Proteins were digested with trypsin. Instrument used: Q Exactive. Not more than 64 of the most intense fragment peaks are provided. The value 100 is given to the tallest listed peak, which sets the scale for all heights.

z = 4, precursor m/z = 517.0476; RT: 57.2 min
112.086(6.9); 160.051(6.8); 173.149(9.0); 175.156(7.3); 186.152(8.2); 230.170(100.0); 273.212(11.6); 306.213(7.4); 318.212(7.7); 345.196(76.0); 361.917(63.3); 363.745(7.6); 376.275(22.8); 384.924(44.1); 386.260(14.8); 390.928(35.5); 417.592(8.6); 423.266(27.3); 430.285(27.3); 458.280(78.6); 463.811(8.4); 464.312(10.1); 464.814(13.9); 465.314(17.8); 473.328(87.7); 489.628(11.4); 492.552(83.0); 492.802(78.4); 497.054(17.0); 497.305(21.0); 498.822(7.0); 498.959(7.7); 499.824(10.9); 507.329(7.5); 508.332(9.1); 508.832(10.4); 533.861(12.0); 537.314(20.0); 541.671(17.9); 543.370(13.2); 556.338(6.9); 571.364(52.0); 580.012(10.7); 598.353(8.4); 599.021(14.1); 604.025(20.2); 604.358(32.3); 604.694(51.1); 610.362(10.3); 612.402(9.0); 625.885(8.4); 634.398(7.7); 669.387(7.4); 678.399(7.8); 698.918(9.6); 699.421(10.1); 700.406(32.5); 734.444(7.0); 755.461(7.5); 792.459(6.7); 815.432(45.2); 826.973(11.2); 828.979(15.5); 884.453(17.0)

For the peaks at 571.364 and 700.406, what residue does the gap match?
Measured gap 129.042 versus residue mass 129.043: a match to glutamate (E).

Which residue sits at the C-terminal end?
Lysine, K.

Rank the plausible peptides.
#1 [TMT6plex]-DLLEDS[Phospho]PK[TMT6plex]RPK[TMT6plex], 0.99

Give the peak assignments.
* 376.28 = y1
* 473.33 = y2
* 361.92 = y5+++
* 345.20 = b1
* 458.28 = b2
* 571.36 = b3
* 700.41 = b4
* 815.43 = b5
* 612.40 = y3-NH3
* 533.86 = y5-NH3++
* 634.40 = y7-H3PO4++
* 698.92 = y8-H3PO4++
* 755.46 = y9-H3PO4++
* 884.45 = b6-H3PO4
* 430.29 = a2
* 543.37 = a3
* 492.55 = prec-H3PO4++++
* 112.09 = imm R-NH3
* 230.17 = intact tag
* 492.80 = prec-H3PO4++++ isotope
* 699.42 = y8-H3PO4++ isotope